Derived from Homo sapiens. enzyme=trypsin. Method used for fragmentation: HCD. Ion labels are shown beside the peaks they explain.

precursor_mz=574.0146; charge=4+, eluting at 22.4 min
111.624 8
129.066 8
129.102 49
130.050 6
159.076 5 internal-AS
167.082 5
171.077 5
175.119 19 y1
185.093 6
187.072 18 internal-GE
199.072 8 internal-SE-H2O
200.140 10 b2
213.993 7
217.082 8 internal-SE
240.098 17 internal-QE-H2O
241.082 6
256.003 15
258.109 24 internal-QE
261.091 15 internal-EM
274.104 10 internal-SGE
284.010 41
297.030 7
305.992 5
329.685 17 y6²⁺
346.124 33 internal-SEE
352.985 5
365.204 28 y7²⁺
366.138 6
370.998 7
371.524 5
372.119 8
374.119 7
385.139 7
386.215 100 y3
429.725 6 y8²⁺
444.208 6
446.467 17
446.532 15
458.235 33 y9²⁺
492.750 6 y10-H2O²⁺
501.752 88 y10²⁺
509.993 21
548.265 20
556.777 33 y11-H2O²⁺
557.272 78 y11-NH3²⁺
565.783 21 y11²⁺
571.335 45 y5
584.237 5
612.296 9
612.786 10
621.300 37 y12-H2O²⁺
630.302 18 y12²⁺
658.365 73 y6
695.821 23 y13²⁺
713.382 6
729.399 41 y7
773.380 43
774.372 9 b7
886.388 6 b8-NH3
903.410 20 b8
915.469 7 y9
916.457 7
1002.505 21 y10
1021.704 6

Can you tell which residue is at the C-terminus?
It is arginine (R).

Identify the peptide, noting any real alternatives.
AKQETSEEMEQSGEASGKPNR
Confidence in the match: 0.99
Next best: nothing close

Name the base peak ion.
m/z: 386.215 | Ion: y3 | Description: the last 3 residues (PNR), charge 1+

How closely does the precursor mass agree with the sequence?
Against the calculated m/z of 574.0145, the error is +0.2 ppm.